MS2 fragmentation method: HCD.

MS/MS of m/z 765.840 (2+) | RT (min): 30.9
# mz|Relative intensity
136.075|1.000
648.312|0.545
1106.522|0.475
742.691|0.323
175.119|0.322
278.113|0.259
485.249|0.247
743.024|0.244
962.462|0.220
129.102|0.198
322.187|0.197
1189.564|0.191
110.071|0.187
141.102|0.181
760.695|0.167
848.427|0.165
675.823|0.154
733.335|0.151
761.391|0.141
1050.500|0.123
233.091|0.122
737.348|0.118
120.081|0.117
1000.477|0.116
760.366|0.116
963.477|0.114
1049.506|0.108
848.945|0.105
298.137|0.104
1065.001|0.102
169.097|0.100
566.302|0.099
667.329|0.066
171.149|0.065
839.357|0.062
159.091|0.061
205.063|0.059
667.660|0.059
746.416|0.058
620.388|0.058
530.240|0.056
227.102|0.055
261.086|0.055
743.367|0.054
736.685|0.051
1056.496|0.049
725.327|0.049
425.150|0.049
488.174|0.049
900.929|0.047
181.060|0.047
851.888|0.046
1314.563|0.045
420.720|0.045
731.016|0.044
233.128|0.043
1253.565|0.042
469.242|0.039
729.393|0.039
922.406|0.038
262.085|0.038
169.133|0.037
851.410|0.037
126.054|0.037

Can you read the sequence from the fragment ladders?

Precursor at m/z 765.840 and 2+, hence neutral mass 1529.665 Da.

With water plus a proton (19.018) as the starting point, the y ladder from the C-terminus reads:
y1 175.119: +156.101 = R
y2 322.187: +147.068 = F
y3 485.249: +163.062 = Y
y4 648.312: +163.063 = Y
y5 761.391: +113.079 = L/I
y6 848.427: +87.036 = S
y7 962.462: +114.035 = N
y8 1049.506: +87.044 = S
y9 1106.522: +57.016 = G
y10 1253.565: +147.043 = M(+15.99)
Whole peptide (MH+) minus the last y ion: 277.11 = perhaps N + Y (order unknown)

b ladder, starting at 1.007 for a proton, read from the N-terminus:
b2 278.113: +277.106 = perhaps N + Y (order unknown)
b3 425.150: +147.037 = M(+15.99)

These singly charged ions give only part of the sequence: [gap 277.106]M[+15.9949]GSNSLYYFR. Read L as L or I.

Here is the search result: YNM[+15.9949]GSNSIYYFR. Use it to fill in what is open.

277.106: YN, 277.106 by calculation
Peptide mass: 1529.661 Da (calculated).

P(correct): 99%
Peak annotations: 120.081: immonium F; 136.075: immonium Y; 175.119: y1; 205.063: internal M[+15.9949]G; 261.086: b2-NH3; 262.085: internal NM[+15.9949]; 278.113: b2; 322.187: y2; 425.150: b3; 485.249: y3; 648.312: y4; 761.391: y5; 848.427: y6; 962.462: y7; 1049.506: y8; 1050.500: y8 isotope; 1106.522: y9; 1189.564: y10-CH4SO; 1253.565: y10